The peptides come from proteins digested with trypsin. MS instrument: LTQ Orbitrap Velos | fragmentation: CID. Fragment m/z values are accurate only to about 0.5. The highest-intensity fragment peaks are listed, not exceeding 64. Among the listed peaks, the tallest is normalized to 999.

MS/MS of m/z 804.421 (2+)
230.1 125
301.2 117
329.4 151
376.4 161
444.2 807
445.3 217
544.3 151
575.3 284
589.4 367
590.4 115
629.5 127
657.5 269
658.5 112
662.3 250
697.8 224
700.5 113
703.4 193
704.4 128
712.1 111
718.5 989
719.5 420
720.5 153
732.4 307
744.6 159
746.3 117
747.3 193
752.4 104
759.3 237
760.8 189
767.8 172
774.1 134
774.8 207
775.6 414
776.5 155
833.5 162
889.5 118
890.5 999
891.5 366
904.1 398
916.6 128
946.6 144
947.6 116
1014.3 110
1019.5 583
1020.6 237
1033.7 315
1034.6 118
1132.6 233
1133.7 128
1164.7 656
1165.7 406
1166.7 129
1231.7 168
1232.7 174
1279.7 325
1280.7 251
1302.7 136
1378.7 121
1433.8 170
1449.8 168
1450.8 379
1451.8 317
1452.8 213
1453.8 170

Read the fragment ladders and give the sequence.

The precursor ion at m/z 804.421 carries charge 2+, so its neutral mass is 1606.827 Da.

From a start of water plus a proton (19.018), the y ions read from the C-terminal end:
y? 589.4: +570.4 = an open gap
y? 718.5: +129.1 = E
y? 833.5: +115.0 = D
y? 946.6: +113.1 = L/I
y? 1033.7: +87.1 = S
y? 1164.7: +131.0 = M
y? 1279.7: +115.0 = D
Step from the final y ion to the whole peptide (MH+): 328.1 = V with the terminal +229.16

The b series goes from the N-terminus, and its starting value is a proton (1.007):
b1 329.4: +328.4 = V with the terminal +229.16
b2 444.2: +114.8 = D
b3 575.3: +131.1 = M
b4 662.3: +87.0 = S
b5 775.6: +113.3 = L/I
b6 890.5: +114.9 = D
b7 1019.5: +129.0 = E
b8 1132.6: +113.1 = L/I
b9 1231.7: +99.1 = V
b10 1302.7: +71.0 = A
b11 1433.8: +131.1 = M
Step from the last b ion to MH+ less water: 156.0 = R

Matched peptide: [TMT6plex]-VDMSLDELVAMR. Calculated mass: 1606.826 Da. These steps cannot tell L from I.

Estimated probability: 99%
Assignments: 301.2 = a(1), 329.4 = b(1), 444.2 = b(2), 445.3 = b(2) M+1, 575.3 = b(3), 589.4 = y(5), 590.4 = y(5) M+1, 662.3 = b(4), 718.5 = y(6), 719.5 = y(6) M+1, 775.6 = b(5), 776.5 = b(5) M+1, 833.5 = y(7), 890.5 = b(6), 891.5 = b(6) M+1, 946.6 = y(8), 1019.5 = b(7), 1020.6 = b(7) M+1, 1033.7 = y(9), 1034.6 = y(9) M+1, 1132.6 = b(8), 1133.7 = b(8) M+1, 1164.7 = y(10), 1165.7 = y(10) M+1, 1231.7 = b(9), 1279.7 = y(11), 1280.7 = y(11) M+1, 1302.7 = b(10), 1433.8 = b(11)